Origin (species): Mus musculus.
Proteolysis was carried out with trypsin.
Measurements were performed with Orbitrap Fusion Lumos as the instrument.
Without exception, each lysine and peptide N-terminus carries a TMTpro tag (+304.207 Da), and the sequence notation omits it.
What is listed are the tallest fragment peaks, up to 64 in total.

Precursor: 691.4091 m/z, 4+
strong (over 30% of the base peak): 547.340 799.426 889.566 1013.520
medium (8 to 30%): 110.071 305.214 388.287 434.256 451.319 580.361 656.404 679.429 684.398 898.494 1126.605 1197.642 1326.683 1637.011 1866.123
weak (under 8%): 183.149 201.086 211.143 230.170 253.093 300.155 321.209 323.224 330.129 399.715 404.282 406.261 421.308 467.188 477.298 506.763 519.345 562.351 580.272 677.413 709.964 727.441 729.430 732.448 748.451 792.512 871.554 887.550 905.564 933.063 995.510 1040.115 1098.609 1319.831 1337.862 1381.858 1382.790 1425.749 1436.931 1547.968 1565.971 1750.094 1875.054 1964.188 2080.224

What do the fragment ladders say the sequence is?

Precursor m/z = 691.4091, charge = 4+, neutral mass = 2761.607 Da.

Starting from water plus a proton (19.018), the y series reads from the C-terminus:
y1 451.319: +432.301 = K(+304.21)
y2 580.361: +129.042 = E
y3 679.429: +99.068 = V
y4 792.512: +113.083 = L/I
y5 905.564: +113.052 = P(+15.99)
y6 1337.862: +432.298 = K(+304.21)
y7 1436.931: +99.069 = V
y8 1565.971: +129.040 = E
y9 1637.011: +71.040 = A
y10 1750.094: +113.083 = L/I
y12 1964.188: +214.094 = a gap, perhaps D + V
From the end of the y ladder to the whole peptide (MH+): 798.43 = unidentified residues

b series read N-terminus first; origin at a proton (1.007):
b1 434.256: +433.249 = E with the terminal +304.21
b2 547.340: +113.084 = L/I
b3 684.398: +137.058 = H
b4 799.426: +115.028 = D
b5 898.494: +99.068 = V
b6 1013.520: +115.026 = D
b7 1126.605: +113.085 = L/I
b8 1197.642: +71.037 = A
b9 1326.683: +129.041 = E
b10 1425.749: +99.066 = V

Sequence matched: ELHDVDLAEVKP[+15.9949]LVEK (theoretical mass 2761.605 Da). The ladders do not distinguish L from I.

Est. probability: 90%
Labelled peaks:
| m/z | ion |
|---|---|
| 110.071 | imm. H |
| 201.086 | internal-AE |
| 253.093 | internal-HD |
| 300.155 | internal-DLA |
| 305.214 | cleaved tag |
| 330.129 | internal-DVD |
| 406.261 | a1 |
| 434.256 | b1 |
| 451.319 | y1 |
| 467.188 | internal-HDVD |
| 519.345 | a2 |
| 547.340 | b2 |
| 562.351 | y2-H2O |
| 580.361 | y2 |
| 656.404 | a3 |
| 679.429 | y3 |
| 684.398 | b3 |
| 709.964 | y7-H2O²⁺ |
| 792.512 | y4 |
| 799.426 | b4 |
| 887.550 | y5-H2O |
| 898.494 | b5 |
| 905.564 | y5 |
| 933.063 | y11²⁺ |
| 995.510 | b6-H2O |
| 1013.520 | b6 |
| 1040.115 | y13²⁺ |
| 1098.609 | a7 |
| 1126.605 | b7 |
| 1197.642 | b8 |
| 1326.683 | b9 |
| 1337.862 | y6 |
| 1425.749 | b10 |
| 1436.931 | y7 |
| 1547.968 | y8-H2O |
| 1565.971 | y8 |
| 1637.011 | y9 |
| 1750.094 | y10 |
| 1964.188 | y12 |